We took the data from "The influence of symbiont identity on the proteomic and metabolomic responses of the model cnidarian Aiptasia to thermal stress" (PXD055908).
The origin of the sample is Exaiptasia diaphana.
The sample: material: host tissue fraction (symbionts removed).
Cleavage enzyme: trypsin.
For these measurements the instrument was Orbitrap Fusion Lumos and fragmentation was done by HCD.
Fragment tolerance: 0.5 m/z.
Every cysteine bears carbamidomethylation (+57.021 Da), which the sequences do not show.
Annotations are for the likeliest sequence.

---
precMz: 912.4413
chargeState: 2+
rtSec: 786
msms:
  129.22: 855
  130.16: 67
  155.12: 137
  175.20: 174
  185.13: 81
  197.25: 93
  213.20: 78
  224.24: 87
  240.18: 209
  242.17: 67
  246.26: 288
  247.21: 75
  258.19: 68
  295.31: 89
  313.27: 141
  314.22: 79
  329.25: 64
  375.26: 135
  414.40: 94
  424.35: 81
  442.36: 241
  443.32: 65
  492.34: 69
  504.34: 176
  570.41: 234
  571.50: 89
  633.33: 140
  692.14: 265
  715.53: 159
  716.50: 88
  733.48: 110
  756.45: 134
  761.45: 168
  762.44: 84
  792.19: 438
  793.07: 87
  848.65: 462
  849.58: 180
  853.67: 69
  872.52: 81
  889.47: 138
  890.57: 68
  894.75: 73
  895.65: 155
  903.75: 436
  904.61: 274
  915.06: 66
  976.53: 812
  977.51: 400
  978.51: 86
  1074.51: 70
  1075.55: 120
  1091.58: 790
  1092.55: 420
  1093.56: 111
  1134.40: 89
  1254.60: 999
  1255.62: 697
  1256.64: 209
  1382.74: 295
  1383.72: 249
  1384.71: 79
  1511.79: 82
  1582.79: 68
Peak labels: y10 (1254.60), y8 (976.53), y9 (1091.58), y10 isotope (1255.62), y14^2 or b7 (848.65), y13^2 (792.19), p-H2O^2 (903.75), y9 isotope (1092.55), y8 isotope (977.51), y11 (1382.74), y2 (246.26), y11^2 (692.14), y11 isotope (1383.72), b4 (442.36), b5 (570.41), y4 (504.34), y1 (175.20), y6 (761.45), b6-H2O (715.53), b3 (313.27), y5 (633.33), y7 (889.47), y3 (375.26), y12^2 (756.45), b6 (733.48), a4 (414.40), b5 isotope (571.50), b3-H2O (295.31), b2-H2O (224.24), y6 isotope (762.44), y12 (1511.79), b4-H2O (424.35), y7-NH3 (872.52), y9-NH3 (1074.51), y13 (1582.79), y7 isotope (890.57), b2 (242.17), b4 isotope (443.32)
Leading candidate: KLAEKYDSQQEEEAR
Chance of being right: 99%
Monoisotopic mass: 1822.8697 Da
Matched intensity: 73%
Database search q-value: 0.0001